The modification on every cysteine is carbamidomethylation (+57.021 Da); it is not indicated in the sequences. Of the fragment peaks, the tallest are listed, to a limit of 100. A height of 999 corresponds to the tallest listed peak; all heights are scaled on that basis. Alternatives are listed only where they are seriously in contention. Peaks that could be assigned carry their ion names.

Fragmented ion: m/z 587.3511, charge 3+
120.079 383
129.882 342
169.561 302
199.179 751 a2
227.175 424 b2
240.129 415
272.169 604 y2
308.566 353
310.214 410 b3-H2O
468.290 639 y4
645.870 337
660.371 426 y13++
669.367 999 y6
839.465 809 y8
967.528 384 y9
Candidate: IITIPAALQGISNPVPR [90%]
Mass error: -2.3 ppm
Bonds covered: 7 of 16
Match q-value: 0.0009
From protein: DNA polymerase epsilon catalytic subunit (pole-1, O62218)
Residues: 1123-1139
Species: Caenorhabditis elegans
Neutral mass: 1759.031 Da

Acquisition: Sample origin: Caenorhabditis elegans. Experimental condition: material: embryos; treatment: heat stress (26 °C); extract: GFP-Trap immunoprecipitation. Proteins were subjected to digestion with trypsin. Mass spectrometer Orbitrap Exploris 480, fragmentation HCD.